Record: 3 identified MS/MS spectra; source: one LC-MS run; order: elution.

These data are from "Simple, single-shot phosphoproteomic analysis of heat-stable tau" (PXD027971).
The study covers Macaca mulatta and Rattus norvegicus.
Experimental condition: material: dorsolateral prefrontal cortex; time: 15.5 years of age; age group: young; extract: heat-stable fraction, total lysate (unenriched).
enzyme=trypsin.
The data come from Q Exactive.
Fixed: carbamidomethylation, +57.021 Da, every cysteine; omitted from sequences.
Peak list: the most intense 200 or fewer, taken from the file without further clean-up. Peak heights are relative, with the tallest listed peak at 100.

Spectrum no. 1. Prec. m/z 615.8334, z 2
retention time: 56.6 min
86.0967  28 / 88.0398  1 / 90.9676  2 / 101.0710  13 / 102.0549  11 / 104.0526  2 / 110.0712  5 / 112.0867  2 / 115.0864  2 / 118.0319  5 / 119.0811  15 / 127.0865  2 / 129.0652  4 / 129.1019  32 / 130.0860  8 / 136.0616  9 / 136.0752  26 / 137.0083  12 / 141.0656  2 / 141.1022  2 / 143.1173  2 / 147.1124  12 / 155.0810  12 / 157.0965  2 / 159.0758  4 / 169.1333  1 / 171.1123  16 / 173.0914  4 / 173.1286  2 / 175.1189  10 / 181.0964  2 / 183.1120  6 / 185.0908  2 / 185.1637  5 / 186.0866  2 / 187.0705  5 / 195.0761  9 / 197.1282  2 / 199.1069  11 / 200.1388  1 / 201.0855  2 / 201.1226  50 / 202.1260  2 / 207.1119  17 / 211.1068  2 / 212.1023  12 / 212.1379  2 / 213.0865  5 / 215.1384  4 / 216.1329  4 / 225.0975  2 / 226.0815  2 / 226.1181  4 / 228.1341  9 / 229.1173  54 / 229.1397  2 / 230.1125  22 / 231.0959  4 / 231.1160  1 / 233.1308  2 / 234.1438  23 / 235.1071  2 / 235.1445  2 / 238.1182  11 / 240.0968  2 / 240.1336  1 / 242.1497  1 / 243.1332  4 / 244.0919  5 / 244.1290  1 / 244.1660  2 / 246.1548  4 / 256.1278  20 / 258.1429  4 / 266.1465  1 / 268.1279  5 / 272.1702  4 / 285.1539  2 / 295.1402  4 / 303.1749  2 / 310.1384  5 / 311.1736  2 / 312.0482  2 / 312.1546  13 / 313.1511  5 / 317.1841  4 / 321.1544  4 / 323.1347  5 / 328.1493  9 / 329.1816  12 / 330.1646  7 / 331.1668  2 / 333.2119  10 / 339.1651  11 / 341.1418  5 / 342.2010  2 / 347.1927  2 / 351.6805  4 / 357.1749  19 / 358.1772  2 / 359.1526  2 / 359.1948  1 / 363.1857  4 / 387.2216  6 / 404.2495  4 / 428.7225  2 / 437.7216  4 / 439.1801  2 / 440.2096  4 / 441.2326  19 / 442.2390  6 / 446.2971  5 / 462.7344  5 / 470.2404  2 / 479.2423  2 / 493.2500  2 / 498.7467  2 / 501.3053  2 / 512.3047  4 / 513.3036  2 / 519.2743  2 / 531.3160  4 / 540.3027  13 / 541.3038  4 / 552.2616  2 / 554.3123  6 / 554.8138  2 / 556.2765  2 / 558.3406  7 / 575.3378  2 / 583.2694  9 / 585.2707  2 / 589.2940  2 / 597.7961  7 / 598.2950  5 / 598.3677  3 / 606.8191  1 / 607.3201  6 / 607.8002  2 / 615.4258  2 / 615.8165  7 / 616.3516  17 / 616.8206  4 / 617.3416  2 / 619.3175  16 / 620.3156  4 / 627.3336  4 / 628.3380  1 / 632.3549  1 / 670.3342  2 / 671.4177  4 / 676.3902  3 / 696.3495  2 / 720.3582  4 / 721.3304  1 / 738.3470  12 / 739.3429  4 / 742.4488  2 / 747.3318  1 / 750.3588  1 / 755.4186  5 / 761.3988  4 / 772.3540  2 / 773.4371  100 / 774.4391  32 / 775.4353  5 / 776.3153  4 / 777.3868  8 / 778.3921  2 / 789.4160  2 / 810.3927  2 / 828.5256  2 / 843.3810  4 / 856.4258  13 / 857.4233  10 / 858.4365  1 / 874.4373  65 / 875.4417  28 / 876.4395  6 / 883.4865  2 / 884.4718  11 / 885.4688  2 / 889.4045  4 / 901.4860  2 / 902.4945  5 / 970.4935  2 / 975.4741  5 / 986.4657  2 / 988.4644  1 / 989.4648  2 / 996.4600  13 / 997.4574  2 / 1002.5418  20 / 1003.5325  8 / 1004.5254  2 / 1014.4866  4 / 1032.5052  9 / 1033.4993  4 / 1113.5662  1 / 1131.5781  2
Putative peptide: VETQPTELVSK
Match probability: 99%
Modified residues: none | Theoretical neutral mass: 1229.6503 Da | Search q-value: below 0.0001 | Order not shown by the fragments: none
Annotation:
* 773.4371 = y7
* 229.1173 = b2
* 201.1226 = a2
* 774.4391 = y7 isotope
* 129.1019 = y1-H2O
* 86.0967 = Imm-L/I
* 234.1438 = y2
* 1002.5418 = y9
* 441.2326 = internal PTEL
* 101.0710 = Imm-Q
* 312.1546 = b3-H2O
* 540.3027 = internal PTELV
* 147.1124 = y1
* 884.4718 = y8-NH3
* 102.0549 = Imm-E
* 333.2119 = y3
* 328.1493 = internal PTE
* 130.0860 = y1-NH3
* 330.1646 = b3
* 387.2216 = y7++
* 607.3201 = precursor-NH3++
* 442.2390 = internal PTEL isotope
* 446.2971 = y4
* 310.1384 = internal PTE-H2O
* 775.4353 = y7 2nd isotope
* 341.1418 = internal ETQ-H2O
* 627.3336 = internal PTELVS
* 216.1329 = y2-H2O
* 440.2096 = b4-H2O
* 541.3038 = internal PTELV isotope
* 676.3902 = y6
* 342.2010 = internal ELV
* 211.1068 = b2-H2O
* 575.3378 = y5
* 235.1445 = y2 isotope
* 885.4688 = y8-NH3 isotope
* 331.1668 = b3 isotope
* 883.4865 = y8-H2O
* 202.1260 = a2 isotope
* 359.1526 = internal ETQ
* 1131.5781 = y10
* 606.8191 = precursor-H2O++
* 1113.5662 = y10-H2O
* 628.3380 = internal PTELVS isotope
Probably mixed in: LNQDQLDAVSK/2 at m/z 615.82, with b2 228.1341, y4 404.2495, y5 519.2743, y6 632.3549, y8 875.4417

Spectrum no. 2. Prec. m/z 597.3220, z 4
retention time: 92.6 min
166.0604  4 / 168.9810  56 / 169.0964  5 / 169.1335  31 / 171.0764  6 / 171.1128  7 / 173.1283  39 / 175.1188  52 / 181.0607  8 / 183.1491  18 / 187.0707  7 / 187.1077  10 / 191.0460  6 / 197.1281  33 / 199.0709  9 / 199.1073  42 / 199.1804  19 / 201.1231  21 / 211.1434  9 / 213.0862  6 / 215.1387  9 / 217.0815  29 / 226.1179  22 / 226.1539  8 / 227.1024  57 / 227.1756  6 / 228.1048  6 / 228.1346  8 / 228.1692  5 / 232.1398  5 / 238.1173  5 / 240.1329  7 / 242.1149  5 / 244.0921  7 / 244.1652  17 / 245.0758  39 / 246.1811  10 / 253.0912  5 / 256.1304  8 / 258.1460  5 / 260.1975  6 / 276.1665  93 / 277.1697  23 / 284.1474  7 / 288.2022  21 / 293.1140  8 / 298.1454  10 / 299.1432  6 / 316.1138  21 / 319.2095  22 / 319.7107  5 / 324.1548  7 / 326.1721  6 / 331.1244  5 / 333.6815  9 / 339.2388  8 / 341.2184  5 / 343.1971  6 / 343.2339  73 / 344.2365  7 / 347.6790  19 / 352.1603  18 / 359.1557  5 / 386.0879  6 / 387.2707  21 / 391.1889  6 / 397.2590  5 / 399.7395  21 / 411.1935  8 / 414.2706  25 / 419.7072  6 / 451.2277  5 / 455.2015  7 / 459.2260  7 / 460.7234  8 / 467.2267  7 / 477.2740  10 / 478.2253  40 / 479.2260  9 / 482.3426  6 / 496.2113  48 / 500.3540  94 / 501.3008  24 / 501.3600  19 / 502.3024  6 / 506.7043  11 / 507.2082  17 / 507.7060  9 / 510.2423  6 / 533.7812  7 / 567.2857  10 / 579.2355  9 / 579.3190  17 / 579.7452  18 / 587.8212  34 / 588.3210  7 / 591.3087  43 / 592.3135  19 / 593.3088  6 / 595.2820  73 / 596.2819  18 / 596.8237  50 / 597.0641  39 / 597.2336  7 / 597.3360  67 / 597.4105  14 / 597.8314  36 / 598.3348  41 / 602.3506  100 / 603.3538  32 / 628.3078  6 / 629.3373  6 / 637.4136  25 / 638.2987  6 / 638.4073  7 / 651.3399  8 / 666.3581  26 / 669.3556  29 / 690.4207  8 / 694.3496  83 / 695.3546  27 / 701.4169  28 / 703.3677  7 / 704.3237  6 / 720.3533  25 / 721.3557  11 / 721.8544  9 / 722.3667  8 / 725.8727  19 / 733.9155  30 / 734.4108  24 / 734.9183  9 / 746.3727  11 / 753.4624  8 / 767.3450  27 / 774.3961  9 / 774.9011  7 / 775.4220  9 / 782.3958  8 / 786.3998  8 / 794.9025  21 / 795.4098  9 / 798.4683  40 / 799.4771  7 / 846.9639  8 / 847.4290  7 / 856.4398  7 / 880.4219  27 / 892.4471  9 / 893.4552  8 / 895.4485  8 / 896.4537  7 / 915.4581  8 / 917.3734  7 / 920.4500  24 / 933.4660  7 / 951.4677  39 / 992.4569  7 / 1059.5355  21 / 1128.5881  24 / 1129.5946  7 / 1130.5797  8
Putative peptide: DKDHVVPEPLKNESPVTSAPVK
Match probability: 99%
Modified residues: none | Theoretical neutral mass: 2385.2540 Da | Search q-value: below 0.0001 | Order not shown by the fragments: D1-D3, P7-E8, P9-L10, N12-S14, V21-K22
Annotation:
* 602.3506 = y6
* 694.3496 = b6
* 595.2820 = b5
* 343.2339 = y3
* 227.1024 = b2-NH3
* 496.2113 = b4
* 798.4683 = y8
* 603.3538 = y6 isotope
* 733.9155 = y14++
* 669.3556 = internal PLKNES
* 701.4169 = y7
* 695.3546 = b6 isotope
* 666.3581 = a6
* 414.2706 = y4
* 1128.5881 = y11
* 501.3008 = y5
* 734.4108 = y14++ isotope
* 920.4500 = b8
* 226.1179 = b2-H2O
* 399.7395 = y8++
* 794.9025 = b14++
* 347.6790 = b6++
* 596.2819 = b5 isotope
* 352.1603 = internal DHV
* 567.2857 = a5
* 246.1811 = y2
* 298.1454 = b5++
* 734.9183 = y14++ 2nd isotope
* 795.4098 = b14++ isotope
* 892.4471 = a8
* 1130.5797 = b10
* 256.1304 = internal SAP
* 893.4552 = a8 isotope
* 460.7234 = b8++
* 339.2388 = internal PLK
* 846.9639 = y16++
* 344.2365 = y3 isotope
* 324.1548 = internal PEP
* 1129.5946 = y11 isotope
* 799.4771 = y8 isotope
* 326.1721 = internal VPE
* 502.3024 = y5 isotope
* 228.1048 = b2-NH3 isotope
* 171.0764 = b3-H2O++
* 228.1692 = y2-H2O
* 359.1557 = b3
* 451.2277 = internal DHVV
* 238.1173 = internal SAP-H2O
* 331.1244 = internal NES

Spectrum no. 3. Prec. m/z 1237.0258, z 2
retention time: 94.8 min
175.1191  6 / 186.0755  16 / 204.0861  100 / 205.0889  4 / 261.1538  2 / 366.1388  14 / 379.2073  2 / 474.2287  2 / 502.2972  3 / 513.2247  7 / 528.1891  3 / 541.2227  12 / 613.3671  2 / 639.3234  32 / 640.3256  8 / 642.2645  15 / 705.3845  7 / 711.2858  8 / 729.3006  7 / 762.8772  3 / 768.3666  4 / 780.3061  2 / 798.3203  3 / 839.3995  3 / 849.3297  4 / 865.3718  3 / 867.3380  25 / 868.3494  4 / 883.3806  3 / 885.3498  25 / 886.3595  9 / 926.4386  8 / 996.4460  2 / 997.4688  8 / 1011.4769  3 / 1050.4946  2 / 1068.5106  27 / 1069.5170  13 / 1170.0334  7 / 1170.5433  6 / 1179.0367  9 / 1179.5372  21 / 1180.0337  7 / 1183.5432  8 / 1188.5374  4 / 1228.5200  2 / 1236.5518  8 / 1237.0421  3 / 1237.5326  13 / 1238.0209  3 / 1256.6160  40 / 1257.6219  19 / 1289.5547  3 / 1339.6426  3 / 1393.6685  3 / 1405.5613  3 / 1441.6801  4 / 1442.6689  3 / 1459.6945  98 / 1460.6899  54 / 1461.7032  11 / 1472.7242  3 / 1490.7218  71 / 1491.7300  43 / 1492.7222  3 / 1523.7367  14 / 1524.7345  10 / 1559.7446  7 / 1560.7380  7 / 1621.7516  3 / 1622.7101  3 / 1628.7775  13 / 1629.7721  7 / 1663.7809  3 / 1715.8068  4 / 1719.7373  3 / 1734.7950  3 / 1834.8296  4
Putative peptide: TAACHTSSS(ph)PPIDAASAEPYGFR
Match probability: 95%
Modified residues: phosphorylation on S9 | Theoretical neutral mass: 2472.0417 Da | Order not shown by the fragments: T1-H5, S8-S9, P11-I12, P19-Y20, G21-F22
Annotation:
* 1490.7218 = y14
* 1491.7300 = y14 isotope
* 639.3234 = y5
* 1068.5106 = y10
* 885.3498 = b9-H3PO4
* 642.2645 = b6
* 1069.5170 = y10 isotope
* 541.2227 = b5
* 886.3595 = b9-H3PO4 isotope
* 997.4688 = y9
* 926.4386 = y8
* 640.3256 = y5 isotope
* 1183.5432 = y11
* 711.2858 = b7-H2O
* 729.3006 = b7
* 1559.7446 = y15-H3PO4
* 513.2247 = a5
* 1560.7380 = y15-H3PO4 isotope
* 175.1191 = y1
* 1834.8296 = y18-H3PO4
* 768.3666 = y6
* 1405.5613 = b13
* 1472.7242 = y14-H2O
* 798.3203 = b8-H2O
* 1393.6685 = y13
* 839.3995 = y7
* 1492.7222 = y14 2nd isotope
* 1228.5200 = precursor-NH3++
* 1050.4946 = y10-H2O
* 379.2073 = y3